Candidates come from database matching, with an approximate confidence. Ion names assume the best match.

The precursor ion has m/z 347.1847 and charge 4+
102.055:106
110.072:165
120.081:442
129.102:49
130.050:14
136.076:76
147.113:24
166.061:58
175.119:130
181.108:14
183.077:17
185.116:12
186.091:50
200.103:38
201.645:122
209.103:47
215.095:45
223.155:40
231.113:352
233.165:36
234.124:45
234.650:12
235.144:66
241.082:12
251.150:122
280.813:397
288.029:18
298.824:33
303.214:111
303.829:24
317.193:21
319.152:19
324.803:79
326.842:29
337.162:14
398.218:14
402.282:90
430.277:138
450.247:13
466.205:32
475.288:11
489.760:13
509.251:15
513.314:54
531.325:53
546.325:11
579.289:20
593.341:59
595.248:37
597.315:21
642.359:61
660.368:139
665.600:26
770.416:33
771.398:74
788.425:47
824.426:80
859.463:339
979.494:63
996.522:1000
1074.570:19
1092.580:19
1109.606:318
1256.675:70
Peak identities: 102.055 a1, 110.072 immonium H, 120.081 immonium F, 175.119 y1, 181.108 HA-CO internal, 200.103 AQ internal, 201.645 y3 2+, 209.103 HA internal, 223.155 LH-CO internal, 251.150 LH internal, 303.214 y2, 337.162 HAQ internal, 398.218 FLH internal, 402.282 y3, 450.247 LHAQ internal, 466.205 HAQE internal, 489.760 y8-H2O 2+, 509.251 b4-H2O, 513.314 y4-H2O, 531.325 y4, 642.359 y5-H2O, 660.368 y5, 770.416 y6-H2O, 771.398 y6-NH3, 788.425 y6, 859.463 y7, 979.494 y8-NH3, 996.522 y8, 1092.580 y9-NH3, 1109.606 y9, 1256.675 y10
Likeliest peptide: EFLHAQEEVKR
Est. probability: 99%
Modifications: none
Chemical formula: C61H96N18O19
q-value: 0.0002
Source protein: 26S proteasome regulatory subunit 6B (PSMC4, P43686)
Position in protein: 71-81
Protein's organism: Homo sapiens

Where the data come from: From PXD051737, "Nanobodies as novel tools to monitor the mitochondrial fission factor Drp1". The sample is from Homo sapiens. Enzyme: trypsin. The mass spectrometer used for acquisition was Q Exactive HF. Note that fragments of known charge are reported as if singly charged.